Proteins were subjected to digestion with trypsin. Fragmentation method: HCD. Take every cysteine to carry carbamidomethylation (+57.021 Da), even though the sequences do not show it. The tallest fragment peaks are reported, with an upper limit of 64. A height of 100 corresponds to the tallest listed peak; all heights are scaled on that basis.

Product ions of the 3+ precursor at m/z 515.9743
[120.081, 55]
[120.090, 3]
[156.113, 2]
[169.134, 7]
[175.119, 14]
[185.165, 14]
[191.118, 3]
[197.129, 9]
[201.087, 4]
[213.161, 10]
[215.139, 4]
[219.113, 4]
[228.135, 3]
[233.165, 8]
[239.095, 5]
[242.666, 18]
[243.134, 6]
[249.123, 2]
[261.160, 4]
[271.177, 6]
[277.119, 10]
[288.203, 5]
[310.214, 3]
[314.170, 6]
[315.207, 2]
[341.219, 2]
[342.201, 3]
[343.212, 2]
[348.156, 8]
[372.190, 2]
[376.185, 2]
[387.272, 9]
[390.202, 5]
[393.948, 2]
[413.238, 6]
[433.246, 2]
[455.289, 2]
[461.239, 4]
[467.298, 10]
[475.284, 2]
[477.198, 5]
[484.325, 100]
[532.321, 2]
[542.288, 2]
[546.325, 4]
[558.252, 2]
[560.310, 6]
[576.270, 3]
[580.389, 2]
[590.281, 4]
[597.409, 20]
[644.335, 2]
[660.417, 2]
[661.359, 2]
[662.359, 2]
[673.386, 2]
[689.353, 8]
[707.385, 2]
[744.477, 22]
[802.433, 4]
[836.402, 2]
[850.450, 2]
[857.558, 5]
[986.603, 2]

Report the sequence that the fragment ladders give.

The precursor ion at m/z 515.9743 carries charge 3+, so its neutral mass is 1544.901 Da.

Reading from the C-terminal end, the y series starts at water plus a proton (19.018):
y1 175.119: +156.101 = R
y2 288.203: +113.084 = L/I
y3 387.272: +99.069 = V
y4 484.325: +97.053 = P
y5 597.409: +113.084 = L/I
y6 744.477: +147.068 = F
y7 857.558: +113.081 = L/I
y8 986.603: +129.045 = E
MH+ exceeds the last y ion by 559.31, corresponding to residues not identified by this step

b ions, from the N-terminus, starting at a proton (1.007):
b2 213.161: +212.154 = possibly L/I + V (order not shown)
b3 342.201: +129.040 = E
b4 413.238: +71.037 = A
b5 560.310: +147.072 = F
b6 689.353: +129.043 = E
b7 802.433: +113.080 = L/I

These singly charged ions give only part of the sequence: {212.154}EAFELFLPVLR. L stands for leucine or isoleucine, which have the same mass.

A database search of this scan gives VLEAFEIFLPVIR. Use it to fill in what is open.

- VL: calculated 212.152, observed 212.154
The whole peptide comes to 1544.897 Da, against 1544.901 measured.

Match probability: 99%
Ions assigned: 120.081 -> Imm-F, 169.134 -> int(PV-CO), 175.119 -> y1, 185.165 -> a2, 191.118 -> int(AF-CO), 197.129 -> int(PV), 201.087 -> int(EA), 213.161 -> b2, 215.139 -> int(LE-CO), 219.113 -> int(AF), 233.165 -> int(IF-CO), 242.666 -> y4^2+, 243.134 -> int(LE), 249.123 -> int(FE-CO), 261.160 -> int(IF), 271.177 -> y2-NH3, 277.119 -> int(FE), 288.203 -> y2, 310.214 -> int(LPV), 314.170 -> int(LEA), 342.201 -> b3, 348.156 -> int(EAF), 372.190 -> int(FEI-H2O), 387.272 -> y3, 390.202 -> int(FEI), 413.238 -> b4, 461.239 -> int(LEAF), 467.298 -> y4-NH3, 477.198 -> int(EAFE), 484.325 -> y4, 560.310 -> b5, 580.389 -> y5-NH3, 597.409 -> y5, 661.359 -> a6, 689.353 -> b6, 744.477 -> y6, 802.433 -> b7, 857.558 -> y7, 986.603 -> y8